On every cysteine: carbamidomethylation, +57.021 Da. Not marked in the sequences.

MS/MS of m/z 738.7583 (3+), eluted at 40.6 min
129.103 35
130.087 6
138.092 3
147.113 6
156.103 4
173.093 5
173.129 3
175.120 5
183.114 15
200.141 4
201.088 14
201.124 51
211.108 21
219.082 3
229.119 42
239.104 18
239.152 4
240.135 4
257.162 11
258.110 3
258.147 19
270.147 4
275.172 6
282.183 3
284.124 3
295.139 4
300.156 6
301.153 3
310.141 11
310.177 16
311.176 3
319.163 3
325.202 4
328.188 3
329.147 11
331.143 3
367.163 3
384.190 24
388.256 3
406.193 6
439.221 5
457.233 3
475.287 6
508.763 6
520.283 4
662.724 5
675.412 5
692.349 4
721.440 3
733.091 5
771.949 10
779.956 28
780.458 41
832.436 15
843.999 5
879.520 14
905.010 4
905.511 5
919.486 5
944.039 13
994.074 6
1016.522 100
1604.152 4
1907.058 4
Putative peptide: EVVEAKPARPVTVYSISLQK - 99%
Precursor mass error: +5.0 ppm
Explained intensity: 54%
Backbone bonds with an ion: 10 of 19
Species: Homo sapiens
Stretches of unproven order: E1-V2, P7-Y14, S15-I16
Fragment annotation: y1-H2O+ 129.10, y1-NH3+ 130.09, y2++ 138.09, y1+ 147.11, a2+ 201.12, b2-H2O+ 211.11, b2+ 229.12, y2-H2O+ 257.16, y2-NH3+ 258.15, y2+ 275.17, internal VEA 300.16, b3-H2O+ 310.18, internal PAR 325.20, b3+ 328.19, y3+ 388.26, b4-H2O+ 439.22, b4+ 457.23, y4+ 475.29, y18+++ 662.72, y6+ 675.41, precursor-NH3+++ 733.09, y14++ 779.96, y14++ isotope 780.46, y15++ 844.00, y16++ 879.52, b17-H2O++ 905.01, b17-H2O++ isotope 905.51, y17++ 944.04

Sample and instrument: The sample was obtained from Homo sapiens. MS2 fragmentation method: HCD.